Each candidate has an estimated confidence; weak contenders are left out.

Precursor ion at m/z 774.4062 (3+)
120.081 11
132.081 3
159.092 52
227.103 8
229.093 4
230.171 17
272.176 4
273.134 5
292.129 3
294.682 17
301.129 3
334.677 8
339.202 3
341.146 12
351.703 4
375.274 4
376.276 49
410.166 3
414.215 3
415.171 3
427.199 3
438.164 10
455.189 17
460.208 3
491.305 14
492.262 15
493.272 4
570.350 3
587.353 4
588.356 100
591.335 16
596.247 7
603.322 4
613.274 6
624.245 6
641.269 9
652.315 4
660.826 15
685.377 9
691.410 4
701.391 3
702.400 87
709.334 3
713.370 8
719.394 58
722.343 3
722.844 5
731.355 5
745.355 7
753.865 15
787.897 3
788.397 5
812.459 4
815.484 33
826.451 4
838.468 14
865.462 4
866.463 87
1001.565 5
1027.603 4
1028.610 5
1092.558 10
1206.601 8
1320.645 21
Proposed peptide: [+229.1629]-FDVQFPENNWINPDK[+229.1629]
Reliability: 99%
Runners-up: none
Mass error: +3.2 ppm | Backbone bonds with an ion: 12 of 14 | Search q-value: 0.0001 | Organism: Rattus norvegicus | Order taken from the database: F1-D2, P6-E7
Annotation: 376.276 -> y1, 491.305 -> y2, 588.356 -> y3, 294.682 -> y3²⁺, 702.400 -> y4, 351.703 -> y4²⁺, 815.484 -> y5, 1001.565 -> y6, 492.262 -> b2, 591.335 -> b3, 719.394 -> b4, 866.463 -> b5, 1092.558 -> b7, 1206.601 -> b8, 1320.645 -> b9, 570.350 -> y3-H2O, 685.377 -> y4-NH3, 838.468 -> a5, 227.103 -> PE internal, 229.093 -> NN internal, 273.134 -> NW-CO internal, 301.129 -> NW internal, 341.146 -> PEN internal, 414.215 -> NWI internal, 415.171 -> NNW internal, 455.189 -> PENN internal, 641.269 -> PENNW internal, 120.081 -> imm F, 159.092 -> imm W, 230.171 -> cleaved tag

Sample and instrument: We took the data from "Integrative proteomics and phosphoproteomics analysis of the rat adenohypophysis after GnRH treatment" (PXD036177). The material is from Rattus norvegicus. The proteins had been digested by trypsin. The mass spectrometer used was Q Exactive HF, with HCD as the fragmentation method.